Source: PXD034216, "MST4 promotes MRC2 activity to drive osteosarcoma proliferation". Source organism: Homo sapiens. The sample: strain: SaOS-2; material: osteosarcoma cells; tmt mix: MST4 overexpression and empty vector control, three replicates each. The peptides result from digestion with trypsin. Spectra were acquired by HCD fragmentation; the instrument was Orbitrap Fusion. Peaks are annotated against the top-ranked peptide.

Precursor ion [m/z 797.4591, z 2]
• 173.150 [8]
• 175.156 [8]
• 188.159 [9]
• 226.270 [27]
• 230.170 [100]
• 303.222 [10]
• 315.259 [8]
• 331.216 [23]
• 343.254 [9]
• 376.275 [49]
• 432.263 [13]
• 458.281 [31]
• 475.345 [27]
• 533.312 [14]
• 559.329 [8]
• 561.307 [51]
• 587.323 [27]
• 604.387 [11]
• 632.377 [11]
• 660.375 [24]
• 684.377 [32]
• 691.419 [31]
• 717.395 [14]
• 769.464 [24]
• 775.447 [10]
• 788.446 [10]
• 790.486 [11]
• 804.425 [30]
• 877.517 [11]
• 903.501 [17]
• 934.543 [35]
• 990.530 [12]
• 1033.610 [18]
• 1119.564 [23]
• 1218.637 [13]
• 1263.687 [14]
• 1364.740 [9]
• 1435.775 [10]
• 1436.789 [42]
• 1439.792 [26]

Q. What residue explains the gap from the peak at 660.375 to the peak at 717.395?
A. Gap: 57.020 | Match: glycine (G) | Residue mass: 57.021

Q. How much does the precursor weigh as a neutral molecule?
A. Multiplying (m/z − 1.00728) by 2 gives a neutral mass of 1592.904 Da.

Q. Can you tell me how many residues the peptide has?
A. The peptide has 11 residues.

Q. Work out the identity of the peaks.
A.
376.275 → y(1) +K[TMT6plex]
475.345 → y(2) +V
604.387 → y(3) +E
691.419 → y(4) +S
790.486 → y(5) +V
877.517 → y(6) +S
934.543 → y(7) +G
1033.610 → y(8) +V
1263.687 → y(10) +TE
331.216 → b(1) +[TMT6plex]-T
432.263 → b(2) +T
561.307 → b(3) +E
660.375 → b(4) +V
717.395 → b(5) +G
804.425 → b(6) +S
903.501 → b(7) +V
990.530 → b(8) +S
1119.564 → b(9) +E
1218.637 → b(10) +V
303.222 → a(1)
533.312 → a(3)
632.377 → a(4)
788.446 → parent-H2O++
230.170 → cleaved tag

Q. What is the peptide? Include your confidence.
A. [TMT6plex]-TTEVGSVSEVK[TMT6plex] - very strong, 99%

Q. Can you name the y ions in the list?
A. y1, y2, y3, y4, y5, y6, y7, y8 and y10.